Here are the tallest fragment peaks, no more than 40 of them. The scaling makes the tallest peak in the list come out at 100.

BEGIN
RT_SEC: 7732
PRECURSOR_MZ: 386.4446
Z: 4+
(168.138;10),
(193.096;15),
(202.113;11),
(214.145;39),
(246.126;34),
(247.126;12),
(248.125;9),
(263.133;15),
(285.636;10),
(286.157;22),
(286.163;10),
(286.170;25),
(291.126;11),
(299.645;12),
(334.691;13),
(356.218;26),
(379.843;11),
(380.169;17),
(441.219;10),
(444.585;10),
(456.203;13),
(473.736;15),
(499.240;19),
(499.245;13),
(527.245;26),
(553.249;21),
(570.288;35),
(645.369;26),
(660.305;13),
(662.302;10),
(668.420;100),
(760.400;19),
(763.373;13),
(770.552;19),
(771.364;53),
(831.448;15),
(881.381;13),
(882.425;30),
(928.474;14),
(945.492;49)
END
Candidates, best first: {"AGHNFANADVHYVK": "99%"}
Mods: none
Molecular formula: C69H99N21O20
Explained intensity: 30%
Cleavages seen: 7 of 13
Source protein: Cathepsin B (ctsb.L, Q7ZWX2)
Location: 43-56
Species: Xenopus laevis
Precursor neutral mass: 1541.749 Da
Interpreted peaks:
m/z 945.492: y8
m/z 527.245: b5
m/z 645.369: y5
m/z 499.240: b10²⁺
m/z 760.400: y6
m/z 380.169: b4
m/z 831.448: y7
m/z 928.474: y8-NH3
m/z 456.203: int(GHNF)
m/z 881.381: b9-NH3
m/z 499.245: a5
m/z 299.645: b6²⁺
m/z 291.126: b6-NH3²⁺
m/z 248.125: b3-H2O

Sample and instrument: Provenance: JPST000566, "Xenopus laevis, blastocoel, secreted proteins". This one is from Xenopus laevis. Digestion was done with trypsin.